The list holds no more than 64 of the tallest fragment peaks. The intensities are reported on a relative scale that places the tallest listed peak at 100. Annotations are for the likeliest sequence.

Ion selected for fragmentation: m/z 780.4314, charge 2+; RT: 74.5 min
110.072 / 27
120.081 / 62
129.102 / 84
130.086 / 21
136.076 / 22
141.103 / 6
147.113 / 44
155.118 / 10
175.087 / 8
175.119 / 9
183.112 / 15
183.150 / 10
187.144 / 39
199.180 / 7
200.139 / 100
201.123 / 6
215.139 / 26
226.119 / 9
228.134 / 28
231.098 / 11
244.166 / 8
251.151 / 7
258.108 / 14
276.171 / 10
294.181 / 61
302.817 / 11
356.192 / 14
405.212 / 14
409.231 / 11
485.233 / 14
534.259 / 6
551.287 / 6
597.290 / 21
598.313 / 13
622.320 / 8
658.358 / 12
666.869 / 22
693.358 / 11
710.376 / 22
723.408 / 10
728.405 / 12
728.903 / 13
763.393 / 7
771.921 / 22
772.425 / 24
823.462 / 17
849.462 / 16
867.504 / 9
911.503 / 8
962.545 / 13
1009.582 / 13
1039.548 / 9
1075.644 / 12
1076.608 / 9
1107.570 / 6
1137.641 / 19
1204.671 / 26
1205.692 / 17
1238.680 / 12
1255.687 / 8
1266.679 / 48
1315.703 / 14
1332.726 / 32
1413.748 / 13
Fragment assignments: {"y1": 147.113, "y2": 294.181, "y4": 551.287, "y5": 622.320, "y6": 693.358, "y7": 849.462, "y8": 962.545, "y10": 1204.671, "y11": 1332.726, "y11++": 666.869, "y12++": 723.408, "b2": 228.134, "b3": 356.192, "b4": 485.233, "b5": 598.313, "b7": 867.504, "b9": 1009.582, "b10": 1137.641, "b11": 1266.679, "b12": 1413.748, "y1-H2O": 129.102, "y1-NH3": 130.086, "y2-H2O": 276.171, "y3-H2O": 405.212, "y4-NH3": 534.259, "y11-NH3": 1315.703, "y11-NH3++": 658.358, "a2": 200.139, "a11": 1238.680, "p-NH3++": 771.921, "int(QE)": 258.108, "imm(F)": 120.081, "p-NH3++ M+1": 772.425}
Peptide call: NIQELLRAAQEFK (high, 99%)
PTMs: none | Calculated mass: 1558.8467 Da | Precursor mass error: +1.0 ppm | Bond coverage: 12 of 12 | Protein match: ARF GTPase-activating protein GIT1 (Git1, Q68FF6) | Order not fixed by the main ion series: none
Likely co-fragmented peptide: TIIDKSSEMGIENVILGMPHR/3 at m/z 780.74, with y1 175.119, b2 215.139, y3 409.231, y5 597.290, y6 710.376, y7 823.462

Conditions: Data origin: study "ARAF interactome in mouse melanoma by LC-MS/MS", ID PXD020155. Species sampled: Mus musculus. Recorded for this sample: strain: NRAS-mutated mouse melanoma cells; material: cultured melanoma cells; medium: HAM F-12 with 10% fetal bovine serum; extract: anti-ARAF immunoprecipitation, on-bead tryptic digest. Peptides were produced with trypsin as the protease. These are HCD spectra acquired on Q Exactive HF-X.